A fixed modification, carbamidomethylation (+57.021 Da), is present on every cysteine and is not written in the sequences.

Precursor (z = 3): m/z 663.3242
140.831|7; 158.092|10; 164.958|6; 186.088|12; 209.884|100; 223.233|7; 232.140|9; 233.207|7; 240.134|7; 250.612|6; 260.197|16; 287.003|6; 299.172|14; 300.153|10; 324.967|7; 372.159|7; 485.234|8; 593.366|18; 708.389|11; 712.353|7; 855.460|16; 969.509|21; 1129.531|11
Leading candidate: NAIDALNFCNFDGYILK, probability 99%
Elemental formula: C90H134N22O27S
Calculated mass: 1986.9509 Da
Intensity explained: 48%
Backbone bonds with an ion: 10 of 16
Precursor neutral mass: 1986.951 Da
Fragment annotation: 260.197 -> y2, 593.366 -> y5, 708.389 -> y6, 855.460 -> y7, 969.509 -> y8, 1129.531 -> y9, 186.088 -> b2, 299.172 -> b3, 485.234 -> b5, 712.353 -> b7, 158.092 -> a2, 300.153 -> int AID

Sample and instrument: Source organism: Plasmodium berghei anka. The study seeks kinetochore and spindle assembly checkpoint proteins in apicomplexan parasites, which lack most canonical kinetochore components. Tagged candidate proteins in Plasmodium berghei were immunoprecipitated and their interacting partners identified by LC-MS/MS, leading to nine new apicomplexan kinetochore proteins. Sample conditions: strain: ANKA; extract: immunoprecipitation (on-bead digest). The spectra were recorded on Q Exactive HF.